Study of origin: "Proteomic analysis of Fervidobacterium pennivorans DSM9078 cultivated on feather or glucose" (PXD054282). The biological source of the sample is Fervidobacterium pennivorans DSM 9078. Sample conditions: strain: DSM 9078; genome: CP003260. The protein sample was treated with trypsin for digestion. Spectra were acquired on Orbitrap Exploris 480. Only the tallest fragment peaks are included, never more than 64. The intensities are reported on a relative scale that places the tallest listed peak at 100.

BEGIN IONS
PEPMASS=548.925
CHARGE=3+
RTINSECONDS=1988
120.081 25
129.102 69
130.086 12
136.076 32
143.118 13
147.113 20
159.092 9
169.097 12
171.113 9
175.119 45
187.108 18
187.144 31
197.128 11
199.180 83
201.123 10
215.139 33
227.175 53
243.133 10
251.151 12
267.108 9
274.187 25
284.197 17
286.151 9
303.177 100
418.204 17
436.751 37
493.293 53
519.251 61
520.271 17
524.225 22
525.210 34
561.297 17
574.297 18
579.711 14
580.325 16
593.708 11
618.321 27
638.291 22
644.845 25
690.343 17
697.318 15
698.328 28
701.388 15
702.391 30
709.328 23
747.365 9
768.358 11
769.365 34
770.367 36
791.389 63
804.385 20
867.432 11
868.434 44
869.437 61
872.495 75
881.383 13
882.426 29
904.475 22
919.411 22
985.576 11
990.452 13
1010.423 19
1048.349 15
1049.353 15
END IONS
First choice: QFEHLAN[Deamidated]GEVTDQR (99%)
Molecular formula: C69H105N21O26 | Explained intensity: 28% | Cleavages seen: 9 of 13 | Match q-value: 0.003 | Measured neutral mass: 1643.753 Da | Order not fixed by the main ion series: Q1-L5
Matched peaks: F immonium at 120.081, y1 at 175.119, y2-NH3 at 286.151, y2 at 303.177, y3 at 418.204, y4 at 519.251, b4-H2O at 524.225, b4-NH3 at 525.210, y5 at 618.321, b5-NH3 at 638.291, b6-NH3 at 709.328, y6 at 747.365, y7 at 804.385, b8-NH3 at 881.383, y8 at 919.411, y9 at 990.452, b9-NH3 at 1010.423